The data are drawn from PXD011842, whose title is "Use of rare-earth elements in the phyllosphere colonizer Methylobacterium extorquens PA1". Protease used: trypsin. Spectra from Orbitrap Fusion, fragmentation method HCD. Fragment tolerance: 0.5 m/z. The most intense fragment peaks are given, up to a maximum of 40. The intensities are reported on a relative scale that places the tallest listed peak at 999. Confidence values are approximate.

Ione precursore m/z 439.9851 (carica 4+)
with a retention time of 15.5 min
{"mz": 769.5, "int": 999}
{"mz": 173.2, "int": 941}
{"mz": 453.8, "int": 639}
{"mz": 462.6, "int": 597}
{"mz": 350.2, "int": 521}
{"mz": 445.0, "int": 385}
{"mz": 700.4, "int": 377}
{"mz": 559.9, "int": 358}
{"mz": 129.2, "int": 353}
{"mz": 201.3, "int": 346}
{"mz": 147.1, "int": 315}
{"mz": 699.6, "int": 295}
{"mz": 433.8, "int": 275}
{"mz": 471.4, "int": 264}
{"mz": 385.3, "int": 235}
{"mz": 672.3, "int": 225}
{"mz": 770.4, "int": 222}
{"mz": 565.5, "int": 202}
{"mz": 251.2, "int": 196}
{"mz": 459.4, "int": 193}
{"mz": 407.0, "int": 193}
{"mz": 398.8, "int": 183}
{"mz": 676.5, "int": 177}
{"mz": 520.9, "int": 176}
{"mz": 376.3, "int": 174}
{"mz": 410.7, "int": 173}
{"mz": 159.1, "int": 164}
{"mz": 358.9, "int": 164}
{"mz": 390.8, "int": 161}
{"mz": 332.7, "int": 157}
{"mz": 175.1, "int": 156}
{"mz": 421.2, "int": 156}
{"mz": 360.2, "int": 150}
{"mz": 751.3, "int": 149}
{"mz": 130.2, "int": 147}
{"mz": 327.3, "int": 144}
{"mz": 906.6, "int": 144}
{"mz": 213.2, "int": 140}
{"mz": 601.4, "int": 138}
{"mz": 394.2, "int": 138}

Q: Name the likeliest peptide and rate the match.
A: GSKADNGSVQNPDKIVK - very high

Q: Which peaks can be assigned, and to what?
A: b8-H2O^2 or y6^2 (350.2), y1-H2O (129.2), y1 (147.1), y6 (699.6), y12^3 (433.8), y8^2 (471.4), b5 (459.4), y9^2 or b11-H2O^2 (520.9), b4-NH3 (327.3)

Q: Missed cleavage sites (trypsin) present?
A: 2 left uncut: after K3 and K14.

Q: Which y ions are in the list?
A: y1, y6, y8 and y12.

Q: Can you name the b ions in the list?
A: b5.